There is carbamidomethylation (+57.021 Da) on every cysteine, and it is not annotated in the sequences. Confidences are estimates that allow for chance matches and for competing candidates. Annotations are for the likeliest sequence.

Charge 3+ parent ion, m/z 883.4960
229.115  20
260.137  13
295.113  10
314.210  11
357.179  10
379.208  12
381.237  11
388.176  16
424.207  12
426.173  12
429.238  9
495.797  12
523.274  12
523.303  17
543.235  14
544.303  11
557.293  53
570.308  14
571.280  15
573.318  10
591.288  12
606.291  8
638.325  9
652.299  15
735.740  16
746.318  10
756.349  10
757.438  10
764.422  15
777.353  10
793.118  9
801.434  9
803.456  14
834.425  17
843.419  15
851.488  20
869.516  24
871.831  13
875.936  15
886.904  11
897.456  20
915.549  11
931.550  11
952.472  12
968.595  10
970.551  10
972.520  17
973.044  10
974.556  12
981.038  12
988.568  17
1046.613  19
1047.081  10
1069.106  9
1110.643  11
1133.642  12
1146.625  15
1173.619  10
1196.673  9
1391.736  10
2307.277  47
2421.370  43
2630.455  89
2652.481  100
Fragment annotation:
803.46 y7
931.55 y8
988.57 y9
523.30 y10++
851.49 y16++
915.55 y17++
973.04 y18++
1046.61 y19++
1110.64 y20++
2307.28 y21
229.12 b2
429.24 b4
557.29 b5
981.04 b18++
970.55 y9-H2O
972.52 b18-NH3++
314.21 a3
ID: EVISQFDKPVLLFSGGKDSITLVR
Confidence: very high
Molecular formula: C121H198N30O36
Calculated monoisotopic mass: 2647.4585 Da
Mass error: +2.9 ppm
Intensity explained: 29%
Cleavages seen: 12 of 23
Observed mass: 2647.466 Da

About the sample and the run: Sample: Flavobacterium johnsoniae. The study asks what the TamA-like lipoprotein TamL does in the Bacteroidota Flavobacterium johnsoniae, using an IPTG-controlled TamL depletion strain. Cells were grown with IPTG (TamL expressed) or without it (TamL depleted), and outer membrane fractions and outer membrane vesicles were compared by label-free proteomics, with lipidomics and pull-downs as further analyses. The sample: medium: CYE medium. Digestion enzyme: trypsin. Analysis was carried out on timsTOF Pro.